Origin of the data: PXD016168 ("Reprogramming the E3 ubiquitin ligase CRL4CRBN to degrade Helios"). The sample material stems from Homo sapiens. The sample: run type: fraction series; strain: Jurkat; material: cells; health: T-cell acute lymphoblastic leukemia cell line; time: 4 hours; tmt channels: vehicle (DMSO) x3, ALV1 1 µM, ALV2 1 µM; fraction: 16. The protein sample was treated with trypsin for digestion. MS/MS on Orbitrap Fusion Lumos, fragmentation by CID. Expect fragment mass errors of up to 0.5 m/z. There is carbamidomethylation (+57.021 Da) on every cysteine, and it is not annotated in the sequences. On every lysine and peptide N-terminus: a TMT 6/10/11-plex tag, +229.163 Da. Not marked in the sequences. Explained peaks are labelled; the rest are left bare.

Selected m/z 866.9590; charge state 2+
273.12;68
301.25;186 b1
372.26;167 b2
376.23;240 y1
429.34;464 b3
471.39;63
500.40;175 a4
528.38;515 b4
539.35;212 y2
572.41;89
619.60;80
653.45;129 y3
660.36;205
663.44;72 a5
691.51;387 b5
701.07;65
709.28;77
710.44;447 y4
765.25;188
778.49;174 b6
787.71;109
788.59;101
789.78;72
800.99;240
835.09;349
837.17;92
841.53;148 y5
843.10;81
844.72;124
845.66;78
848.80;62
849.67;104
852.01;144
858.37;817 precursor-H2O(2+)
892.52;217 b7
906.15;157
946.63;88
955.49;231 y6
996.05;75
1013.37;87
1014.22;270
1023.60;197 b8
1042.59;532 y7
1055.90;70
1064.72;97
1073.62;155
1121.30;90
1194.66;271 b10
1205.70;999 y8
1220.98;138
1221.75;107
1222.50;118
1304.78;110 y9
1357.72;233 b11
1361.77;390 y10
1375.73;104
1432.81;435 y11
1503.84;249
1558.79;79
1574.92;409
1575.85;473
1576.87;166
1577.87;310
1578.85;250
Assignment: AAGVYSNMGNYK (0.99)
Chemical formula: C71[13C]8H123N17[15N]2O22S
Calculated monoisotopic mass: 1731.9020 Da
Precursor error: +0.8 ppm
Explained intensity: 57%
Bond coverage: 11 of 11
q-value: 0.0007
From protein: Dipeptidyl peptidase 3 (DPP3, Q9NY33)
Organism: Homo sapiens
Neutral mass: 1731.903 Da
Termini: one end was not made by the enzyme
Residues whose order the peaks leave open: none